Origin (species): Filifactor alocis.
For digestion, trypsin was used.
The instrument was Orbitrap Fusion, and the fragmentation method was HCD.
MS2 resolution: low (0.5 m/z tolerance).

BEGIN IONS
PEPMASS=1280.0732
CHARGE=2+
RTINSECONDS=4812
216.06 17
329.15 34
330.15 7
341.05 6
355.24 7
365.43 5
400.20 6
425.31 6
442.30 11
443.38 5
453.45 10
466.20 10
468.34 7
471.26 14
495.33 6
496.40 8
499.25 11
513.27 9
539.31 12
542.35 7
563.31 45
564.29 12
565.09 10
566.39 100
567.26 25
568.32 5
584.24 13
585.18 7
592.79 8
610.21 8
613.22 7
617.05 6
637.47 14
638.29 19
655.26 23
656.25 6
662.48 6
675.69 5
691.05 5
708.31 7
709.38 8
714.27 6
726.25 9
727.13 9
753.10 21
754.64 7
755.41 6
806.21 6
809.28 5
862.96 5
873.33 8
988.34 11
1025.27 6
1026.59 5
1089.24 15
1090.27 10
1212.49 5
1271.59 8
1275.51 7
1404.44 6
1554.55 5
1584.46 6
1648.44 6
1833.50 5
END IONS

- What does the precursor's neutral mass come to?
  Evaluating 2 × (m/z − 1.00728) gives 2558.132 Da.

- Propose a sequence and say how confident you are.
  1. TNLLAAAAGENEEWTDM[+15.9949]YPTM[+15.9949]AK (0.99)

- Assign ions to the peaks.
  216.06 = b2, 329.15 = b3, 425.31 = b4-NH3, 442.30 = b4, 466.20 = y4, 495.33 = b5-H2O, 513.27 = b5, 563.31 = y5, 564.29 = y5 isotope, 566.39 = b6-H2O, 584.24 = b6, 638.29 = b7-NH3, 655.26 = b7, 656.25 = b7 isotope, 709.38 = b8-NH3, 726.25 = y6, 873.33 = y7, 988.34 = y8, 1026.59 = b11, 1089.24 = y9, 1090.27 = y9 isotope, 1275.51 = y10, 1404.44 = y11, 1554.55 = b15-NH3